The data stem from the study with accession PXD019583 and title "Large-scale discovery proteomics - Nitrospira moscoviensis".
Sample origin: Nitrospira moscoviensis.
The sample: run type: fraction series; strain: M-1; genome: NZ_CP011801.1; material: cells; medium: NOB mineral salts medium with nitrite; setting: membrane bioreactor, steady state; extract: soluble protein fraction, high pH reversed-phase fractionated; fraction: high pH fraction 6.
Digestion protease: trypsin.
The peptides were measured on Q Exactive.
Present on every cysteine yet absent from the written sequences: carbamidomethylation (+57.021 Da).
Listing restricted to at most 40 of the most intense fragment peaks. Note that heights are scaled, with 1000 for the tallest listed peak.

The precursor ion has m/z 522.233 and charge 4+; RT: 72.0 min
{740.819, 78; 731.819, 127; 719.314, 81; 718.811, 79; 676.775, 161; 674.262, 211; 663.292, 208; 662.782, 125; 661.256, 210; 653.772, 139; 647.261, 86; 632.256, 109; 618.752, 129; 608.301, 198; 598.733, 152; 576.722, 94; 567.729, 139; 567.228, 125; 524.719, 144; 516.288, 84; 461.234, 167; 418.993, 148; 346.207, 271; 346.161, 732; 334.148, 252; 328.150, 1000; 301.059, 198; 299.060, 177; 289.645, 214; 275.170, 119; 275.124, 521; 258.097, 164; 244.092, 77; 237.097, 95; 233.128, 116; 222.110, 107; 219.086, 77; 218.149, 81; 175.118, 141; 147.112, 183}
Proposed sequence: HHAPYGVFEGMTIFDAGAK, carrying a calcium ion in place of two protons (+37.947 Da) at an undetermined site 90%
Neutral mass: 2084.903 Da
Peak labels: y_1 (147.112), y_2 (218.149), b_4²⁺ (222.110), int DAG (244.092), b_2 (275.124), y_3 (275.170), b_3-H2O (328.150), b_3 (346.161), y_4 (346.207), y_5 (461.234), b_10²⁺ (567.228), b_10²⁺ 13C (567.729), y_6 (608.301), y_12-H2O²⁺ (653.772), y_12²⁺ (662.782), b_6 (663.292), b_12-H2O²⁺ (674.262), y_14-H2O²⁺ (731.819), y_14²⁺ (740.819)